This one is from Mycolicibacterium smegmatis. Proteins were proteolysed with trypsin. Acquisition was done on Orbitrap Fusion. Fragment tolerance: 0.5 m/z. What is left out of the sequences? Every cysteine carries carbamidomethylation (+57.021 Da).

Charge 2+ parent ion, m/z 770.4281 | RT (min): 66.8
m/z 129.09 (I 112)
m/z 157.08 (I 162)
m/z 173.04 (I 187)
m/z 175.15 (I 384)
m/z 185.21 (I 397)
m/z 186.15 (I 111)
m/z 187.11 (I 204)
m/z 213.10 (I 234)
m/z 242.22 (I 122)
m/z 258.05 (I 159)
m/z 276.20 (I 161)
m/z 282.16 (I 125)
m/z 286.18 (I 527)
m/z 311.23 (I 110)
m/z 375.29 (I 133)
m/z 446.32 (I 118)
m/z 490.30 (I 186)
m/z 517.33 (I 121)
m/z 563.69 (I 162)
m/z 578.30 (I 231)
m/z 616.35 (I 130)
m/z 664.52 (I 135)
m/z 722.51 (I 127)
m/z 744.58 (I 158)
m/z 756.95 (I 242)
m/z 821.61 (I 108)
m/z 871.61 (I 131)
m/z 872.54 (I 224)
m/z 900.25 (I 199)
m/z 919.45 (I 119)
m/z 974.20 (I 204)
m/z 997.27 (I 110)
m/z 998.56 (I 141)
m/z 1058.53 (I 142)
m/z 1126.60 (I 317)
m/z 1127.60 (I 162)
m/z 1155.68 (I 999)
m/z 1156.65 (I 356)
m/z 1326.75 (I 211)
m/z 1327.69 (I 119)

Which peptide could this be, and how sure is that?
ADVVPSVQQVAGITR
Match confidence: 99%

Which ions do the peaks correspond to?
mz,ion
157.08,y(1)-H2O
175.15,y(1)
187.11,b(2)
258.05,a(3) or y(2)-H2O
276.20,y(2)
286.18,b(3)
446.32,y(4)
517.33,y(5)
578.30,y(11)(2+)
616.35,y(6)
744.58,y(7)
872.54,y(8)
1058.53,y(10)
1155.68,y(11)
1156.65,y(11) iso1

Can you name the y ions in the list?
y1, y2, y4, y5, y6, y7, y8, y10 and y11.